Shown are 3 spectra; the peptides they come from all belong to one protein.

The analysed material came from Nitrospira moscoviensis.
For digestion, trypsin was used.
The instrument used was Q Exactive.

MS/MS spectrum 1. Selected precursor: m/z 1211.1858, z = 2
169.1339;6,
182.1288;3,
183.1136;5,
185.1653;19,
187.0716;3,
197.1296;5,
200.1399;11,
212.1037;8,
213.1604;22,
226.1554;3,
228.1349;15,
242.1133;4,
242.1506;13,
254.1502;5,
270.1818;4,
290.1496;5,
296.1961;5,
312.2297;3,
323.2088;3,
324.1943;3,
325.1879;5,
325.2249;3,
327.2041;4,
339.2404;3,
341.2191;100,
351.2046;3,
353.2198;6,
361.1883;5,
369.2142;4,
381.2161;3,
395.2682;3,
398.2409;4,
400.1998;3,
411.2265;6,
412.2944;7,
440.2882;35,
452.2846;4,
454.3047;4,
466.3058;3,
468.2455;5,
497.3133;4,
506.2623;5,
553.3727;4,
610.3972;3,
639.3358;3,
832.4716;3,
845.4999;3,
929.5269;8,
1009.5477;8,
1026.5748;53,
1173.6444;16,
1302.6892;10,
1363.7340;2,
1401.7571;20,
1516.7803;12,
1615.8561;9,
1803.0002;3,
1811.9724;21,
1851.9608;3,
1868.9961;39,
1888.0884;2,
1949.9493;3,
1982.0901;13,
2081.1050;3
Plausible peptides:
1. VIQVIGPVVDVEFPPGRLPNIY: 0.99
Peak identities: 506.26 -> y4 | 832.47 -> y7 | 929.53 -> y8 | 1026.57 -> y9 | 1173.64 -> y10 | 1302.69 -> y11 | 1401.76 -> y12 | 1516.78 -> y13 | 1615.86 -> y14 | 1811.97 -> y16 | 1869.00 -> y17 | 1982.09 -> y18 | 213.16 -> b2 | 341.22 -> b3 | 440.29 -> b4 | 553.37 -> b5 | 610.40 -> b6 | 1009.55 -> y9-NH3 | 1851.96 -> y17-NH3 | 323.21 -> b3-H2O | 324.19 -> b3-NH3 | 185.17 -> a2 | 412.29 -> a4 | 169.13 -> internal PV-CO | 197.13 -> internal PV | 200.14 -> internal QV-CO | 212.10 -> internal PN | 228.13 -> internal QV | 242.15 -> internal IQ | 254.15 -> internal GPV | 270.18 -> internal VIG | 296.20 -> internal PVV | 325.19 -> internal LPN | 353.22 -> internal GPVV | 398.24 -> internal QVIG | 411.23 -> internal PVVD | 454.30 -> internal IQVI | 639.34 -> internal PVVDVE

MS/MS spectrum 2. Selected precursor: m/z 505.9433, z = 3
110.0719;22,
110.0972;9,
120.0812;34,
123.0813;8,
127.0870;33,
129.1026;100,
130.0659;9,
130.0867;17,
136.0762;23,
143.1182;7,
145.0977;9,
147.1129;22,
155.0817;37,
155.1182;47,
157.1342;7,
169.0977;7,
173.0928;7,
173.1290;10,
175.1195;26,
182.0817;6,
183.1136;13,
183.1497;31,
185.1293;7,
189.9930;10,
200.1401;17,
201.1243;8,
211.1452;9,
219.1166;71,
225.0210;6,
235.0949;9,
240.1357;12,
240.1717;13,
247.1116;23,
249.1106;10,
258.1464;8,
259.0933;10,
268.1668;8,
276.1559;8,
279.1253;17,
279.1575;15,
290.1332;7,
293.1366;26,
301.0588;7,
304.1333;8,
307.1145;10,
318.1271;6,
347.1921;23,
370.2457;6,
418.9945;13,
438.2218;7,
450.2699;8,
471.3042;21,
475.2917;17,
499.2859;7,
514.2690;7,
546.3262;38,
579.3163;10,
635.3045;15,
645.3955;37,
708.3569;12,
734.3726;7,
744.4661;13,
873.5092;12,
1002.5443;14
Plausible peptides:
1. M(ox)VGPIEEVVAKAEK: 0.99
Peak identities: 147.11 -> y1 | 276.16 -> y2 | 347.19 -> y3 | 475.29 -> y4 | 546.33 -> y5 | 645.40 -> y6 | 744.47 -> y7 | 873.51 -> y8 | 1002.54 -> y9 | 247.11 -> b2 | 304.13 -> b3 | 514.27 -> b5 | 129.10 -> y1-H2O | 130.09 -> y1-NH3 | 258.15 -> y2-H2O | 130.07 -> y2-NH3^2+ | 183.11 -> b2-CH4SO | 240.14 -> b3-CH4SO | 450.27 -> b5-CH4SO | 579.32 -> b6-CH4SO | 708.36 -> b7-CH4SO | 219.12 -> a2 | 268.17 -> internal GPI | 370.25 -> internal VAKA

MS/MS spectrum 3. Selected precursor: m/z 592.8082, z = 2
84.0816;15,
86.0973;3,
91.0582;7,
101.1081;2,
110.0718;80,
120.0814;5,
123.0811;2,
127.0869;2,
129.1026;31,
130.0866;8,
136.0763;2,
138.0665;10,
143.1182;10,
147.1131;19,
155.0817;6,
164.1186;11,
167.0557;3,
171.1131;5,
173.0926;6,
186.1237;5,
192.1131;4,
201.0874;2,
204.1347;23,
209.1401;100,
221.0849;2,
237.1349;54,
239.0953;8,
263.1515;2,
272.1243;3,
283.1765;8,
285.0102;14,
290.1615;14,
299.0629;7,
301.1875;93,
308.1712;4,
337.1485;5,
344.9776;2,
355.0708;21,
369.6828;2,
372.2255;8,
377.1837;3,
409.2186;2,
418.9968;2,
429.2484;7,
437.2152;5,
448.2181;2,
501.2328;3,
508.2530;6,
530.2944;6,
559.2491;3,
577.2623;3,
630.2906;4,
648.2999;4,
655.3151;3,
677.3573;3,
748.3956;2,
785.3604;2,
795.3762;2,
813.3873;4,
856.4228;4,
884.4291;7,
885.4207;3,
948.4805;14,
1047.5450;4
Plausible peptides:
1. HVAEAFTGAPGK: 0.99
Peak identities: 147.11 -> y1 | 204.13 -> y2 | 301.19 -> y3 | 372.23 -> y4 | 429.25 -> y5 | 530.29 -> y6 | 677.36 -> y7 | 748.40 -> y8 | 948.48 -> y10 | 1047.55 -> y11 | 237.13 -> b2 | 308.17 -> b3 | 437.22 -> b4 | 508.25 -> b5 | 655.32 -> b6 | 813.39 -> b8 | 884.43 -> b9 | 129.10 -> y1-H2O | 130.09 -> y1-NH3 | 186.12 -> y2-H2O | 283.18 -> y3-H2O | 290.16 -> b3-H2O | 369.68 -> b7-H2O^2+ | 795.38 -> b8-H2O | 209.14 -> a2 | 409.22 -> a4 | 127.09 -> internal PG-CO | 143.12 -> internal VA-CO | 155.08 -> internal PG | 171.11 -> internal VA | 173.09 -> internal AE-CO | 201.09 -> internal AE | 272.12 -> internal AEA | 377.18 -> internal AFTG | 84.08 -> K-NH3 immonium | 101.11 -> K immonium | 110.07 -> H immonium | 120.08 -> F immonium

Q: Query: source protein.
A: ATP synthase subunit beta (atpD, A0A0K2G7Z8).

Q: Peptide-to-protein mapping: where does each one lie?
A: VIQVIGPVVDVEFPPGRLPNIY (6-27), HVAEAFTGAPGK (422-433), MVGPIEEVVAKAEK (462-475).

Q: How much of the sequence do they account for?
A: Coverage by residue: 48 of 480 (10%).